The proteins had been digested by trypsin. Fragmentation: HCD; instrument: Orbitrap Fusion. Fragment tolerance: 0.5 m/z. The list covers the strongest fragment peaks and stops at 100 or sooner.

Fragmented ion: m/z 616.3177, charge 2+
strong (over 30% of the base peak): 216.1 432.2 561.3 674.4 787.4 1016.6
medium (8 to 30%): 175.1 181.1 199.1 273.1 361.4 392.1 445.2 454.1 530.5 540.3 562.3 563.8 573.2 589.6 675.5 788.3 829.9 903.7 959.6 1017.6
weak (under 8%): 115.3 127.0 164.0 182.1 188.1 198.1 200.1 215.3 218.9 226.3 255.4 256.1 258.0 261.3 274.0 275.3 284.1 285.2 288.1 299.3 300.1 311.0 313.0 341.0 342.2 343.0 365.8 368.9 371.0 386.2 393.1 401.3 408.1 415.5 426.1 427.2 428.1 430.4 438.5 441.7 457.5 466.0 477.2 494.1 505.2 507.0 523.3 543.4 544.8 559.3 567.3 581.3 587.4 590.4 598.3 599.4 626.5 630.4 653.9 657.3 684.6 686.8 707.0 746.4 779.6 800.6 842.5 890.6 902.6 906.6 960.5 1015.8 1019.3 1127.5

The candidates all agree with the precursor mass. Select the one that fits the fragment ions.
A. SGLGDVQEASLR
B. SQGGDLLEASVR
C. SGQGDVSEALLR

B

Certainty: near certain, 99%
Peaks accounted for: 175.1: y1, 188.1: a2, 198.1: b2-H2O, 199.1: b2-NH3, 216.1: b2, 256.1: b3-NH3, 273.1: b3, 361.4: y3, 427.2: b5-H2O, 428.1: b5-NH3, 432.2: y4, 445.2: b5, 540.3: b6-H2O, 561.3: y5, 562.3: y5 M+1, 573.2: y11^2, 674.4: y6, 675.5: y6 M+1, 787.4: y7, 788.3: y7 M+1, 959.6: y9, 960.5: y9 M+1, 1016.6: y10, 1017.6: y10 M+1